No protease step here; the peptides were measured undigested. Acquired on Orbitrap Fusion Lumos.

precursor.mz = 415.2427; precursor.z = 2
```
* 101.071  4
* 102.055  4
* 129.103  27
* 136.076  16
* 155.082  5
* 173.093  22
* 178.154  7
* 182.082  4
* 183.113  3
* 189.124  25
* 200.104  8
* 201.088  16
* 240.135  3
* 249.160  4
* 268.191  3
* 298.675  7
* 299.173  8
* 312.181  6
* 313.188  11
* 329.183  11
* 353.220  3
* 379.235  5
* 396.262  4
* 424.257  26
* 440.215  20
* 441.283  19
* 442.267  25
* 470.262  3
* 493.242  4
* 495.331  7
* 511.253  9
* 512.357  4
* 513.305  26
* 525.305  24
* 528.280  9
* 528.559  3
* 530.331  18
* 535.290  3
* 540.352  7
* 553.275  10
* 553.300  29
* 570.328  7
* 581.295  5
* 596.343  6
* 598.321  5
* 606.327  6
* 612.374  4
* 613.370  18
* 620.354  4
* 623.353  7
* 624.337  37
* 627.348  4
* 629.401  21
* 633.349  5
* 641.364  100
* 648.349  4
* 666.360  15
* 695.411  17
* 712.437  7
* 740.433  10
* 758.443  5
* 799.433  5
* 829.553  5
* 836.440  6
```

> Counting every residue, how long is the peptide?
Residues: 8.

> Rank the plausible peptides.
AEKIAQVA (firm, 99%)

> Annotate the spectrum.
641.36: b6, 624.34: b6-NH3, 424.26: b4-H2O, 513.31: b5, 442.27: b4, 189.12: y2, 173.09: a2, 629.40: y6, 441.28: internal KIAQ, 613.37: a6, 201.09: b2, 313.19: internal IAQ, 329.18: b3, 740.43: b7, 299.17: y3-H2O, 200.10: internal AQ, 623.35: b6-H2O, 712.44: a7, 312.18: b6-H2O(2+), 758.44: y7, 101.07: imm(Q), 102.06: imm(E), 612.37: y6-NH3